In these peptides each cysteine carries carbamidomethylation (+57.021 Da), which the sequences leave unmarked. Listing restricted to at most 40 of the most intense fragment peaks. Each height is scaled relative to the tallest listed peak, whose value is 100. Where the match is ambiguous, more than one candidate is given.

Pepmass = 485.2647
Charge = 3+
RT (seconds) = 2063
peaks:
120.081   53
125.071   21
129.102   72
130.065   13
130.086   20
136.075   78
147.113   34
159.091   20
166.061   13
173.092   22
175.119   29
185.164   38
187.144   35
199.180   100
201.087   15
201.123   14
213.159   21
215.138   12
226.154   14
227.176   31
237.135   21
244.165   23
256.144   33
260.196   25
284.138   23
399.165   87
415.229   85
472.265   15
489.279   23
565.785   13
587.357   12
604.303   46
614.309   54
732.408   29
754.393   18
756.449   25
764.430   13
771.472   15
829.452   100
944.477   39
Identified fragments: 175.12 (y1+) | 489.28 (y4+) | 604.30 (y5+) | 732.41 (y6+) | 829.45 (y7+) | 415.23 (y7++) | 944.48 (y8+) | 565.79 (y9++) | 614.31 (y10++) | 227.18 (b2+) | 199.18 (a2+) | 226.15 (int PK) | 256.14 (int PW-CO) | 284.14 (int PW) | 399.17 (int PWD) | 159.09 (W immonium)
Top candidate: ILPWDPKDVNTR
How sure: 99%
Mods: none; Formula: C66H104N18O19; Precursor error: -0.2 ppm; Bond coverage: 8 of 11; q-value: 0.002

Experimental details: The digesting enzyme was trypsin. The instrument in this experiment was Q Exactive HF; ions were fragmented by HCD.